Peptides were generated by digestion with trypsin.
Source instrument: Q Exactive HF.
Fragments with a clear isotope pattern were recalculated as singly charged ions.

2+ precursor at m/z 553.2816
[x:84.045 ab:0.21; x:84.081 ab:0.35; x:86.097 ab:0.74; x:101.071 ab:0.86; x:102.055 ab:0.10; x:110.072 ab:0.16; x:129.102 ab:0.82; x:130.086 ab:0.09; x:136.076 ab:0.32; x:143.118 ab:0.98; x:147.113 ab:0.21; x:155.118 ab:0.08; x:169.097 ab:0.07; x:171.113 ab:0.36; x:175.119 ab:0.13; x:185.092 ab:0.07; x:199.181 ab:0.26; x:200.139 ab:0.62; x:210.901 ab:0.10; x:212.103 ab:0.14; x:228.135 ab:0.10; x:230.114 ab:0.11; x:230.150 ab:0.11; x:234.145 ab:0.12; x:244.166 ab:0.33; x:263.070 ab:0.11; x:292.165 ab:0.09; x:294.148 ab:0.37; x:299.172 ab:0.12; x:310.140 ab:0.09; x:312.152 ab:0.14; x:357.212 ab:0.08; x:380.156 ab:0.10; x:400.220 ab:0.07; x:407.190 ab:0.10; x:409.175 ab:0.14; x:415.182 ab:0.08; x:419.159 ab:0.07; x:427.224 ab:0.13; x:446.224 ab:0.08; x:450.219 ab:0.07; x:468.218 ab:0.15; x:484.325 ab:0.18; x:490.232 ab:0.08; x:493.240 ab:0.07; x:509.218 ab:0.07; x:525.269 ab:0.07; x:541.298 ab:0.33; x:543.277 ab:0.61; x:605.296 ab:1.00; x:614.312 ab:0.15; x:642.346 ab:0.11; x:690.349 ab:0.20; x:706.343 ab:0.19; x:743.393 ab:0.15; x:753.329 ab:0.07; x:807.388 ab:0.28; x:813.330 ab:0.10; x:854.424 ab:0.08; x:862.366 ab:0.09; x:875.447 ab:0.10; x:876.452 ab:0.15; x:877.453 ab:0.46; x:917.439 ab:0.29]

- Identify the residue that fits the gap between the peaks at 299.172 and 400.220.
  A gap of 101.048 fits threonine (T), residue mass 101.048.

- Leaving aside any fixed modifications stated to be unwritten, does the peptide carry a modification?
  Yes, the peptide carries oxidation on M9.

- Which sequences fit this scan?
  GIQTTPVDM[Oxidation]K (confidence 99%)

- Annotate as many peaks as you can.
  84.045 -> imm. Q-NH3, 84.081 -> imm. K-NH3, 86.097 -> imm. L/I, 101.071 -> imm. Q, 129.102 -> y1-H2O, 130.086 -> y1-NH3, 143.118 -> a2, 147.113 -> y1, 171.113 -> b2, 230.150 -> y2-CH4SO, 294.148 -> y2, 299.172 -> b3, 400.220 -> b4, 409.175 -> y3, 490.232 -> y4-H2O, 541.298 -> y5-CH4SO, 605.296 -> y5, 642.346 -> y6-CH4SO, 706.343 -> y6, 743.393 -> y7-CH4SO, 807.388 -> y7, 917.439 -> y8-H2O

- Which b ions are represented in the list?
  b2, b3 and b4.

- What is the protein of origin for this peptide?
  A-type ATP synthase subunit A (atpA, A0A060HN08), residues 106 to 115.